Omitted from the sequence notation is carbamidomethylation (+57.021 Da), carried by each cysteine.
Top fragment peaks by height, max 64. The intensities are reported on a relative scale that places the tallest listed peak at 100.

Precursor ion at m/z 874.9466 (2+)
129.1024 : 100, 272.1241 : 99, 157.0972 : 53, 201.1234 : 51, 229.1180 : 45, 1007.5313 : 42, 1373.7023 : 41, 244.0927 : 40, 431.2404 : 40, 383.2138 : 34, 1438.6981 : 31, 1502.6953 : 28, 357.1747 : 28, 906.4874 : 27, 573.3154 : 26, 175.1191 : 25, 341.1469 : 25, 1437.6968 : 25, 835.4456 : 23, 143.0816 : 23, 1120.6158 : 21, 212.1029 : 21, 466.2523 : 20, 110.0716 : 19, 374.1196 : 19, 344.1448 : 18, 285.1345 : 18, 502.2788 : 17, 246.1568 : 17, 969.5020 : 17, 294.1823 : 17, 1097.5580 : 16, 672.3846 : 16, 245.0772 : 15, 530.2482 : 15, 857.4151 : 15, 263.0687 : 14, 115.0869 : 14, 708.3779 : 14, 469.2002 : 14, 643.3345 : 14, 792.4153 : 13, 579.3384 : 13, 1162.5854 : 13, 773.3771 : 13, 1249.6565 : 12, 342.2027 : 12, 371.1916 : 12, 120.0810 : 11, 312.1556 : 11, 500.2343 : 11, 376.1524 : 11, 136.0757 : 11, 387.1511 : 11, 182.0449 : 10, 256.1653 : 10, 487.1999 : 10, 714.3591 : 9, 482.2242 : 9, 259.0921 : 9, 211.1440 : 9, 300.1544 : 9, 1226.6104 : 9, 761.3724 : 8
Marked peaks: 110.0716 = Imm-H; 115.0869 = a2; 120.0810 = Imm-F; 129.1024 = y1-H2O; 136.0757 = Imm-Y; 143.0816 = b2; 256.1653 = b3; 294.1823 = y2; 300.1544 = int ALD; 371.1916 = b4; 374.1196 = int DEE; 431.2404 = y3; 482.2242 = b5-H2O; 487.1999 = int LDEE; 500.2343 = b5; 502.2788 = y4; 573.3154 = y5; 672.3846 = y6; 835.4456 = y7; 906.4874 = y8; 1007.5313 = y9; 1120.6158 = y10; 1249.6565 = y11; 1437.6968 = b14-H2O; 1438.6981 = b14-H2O isotope
ID: AALDEELTAYVAAHFK 0.99
PTMs: none; Error: +0.3 ppm; Intensity explained: 40%; Backbone bonds with an ion: 13 of 15; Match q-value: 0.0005; Residues whose order the peaks leave open: F15-K16

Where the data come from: The study's record names Spodoptera frugiperda and Trichoplusia ni. Sample details: strain: Sf21; material: cells; extract: tryptic peptides, high pH reversed-phase prefractionated; method: MaxQuant Andromeda peak list, HCD FTMS. Digest: trypsin. The software merged each recognised isotope cluster into one peak at charge 1.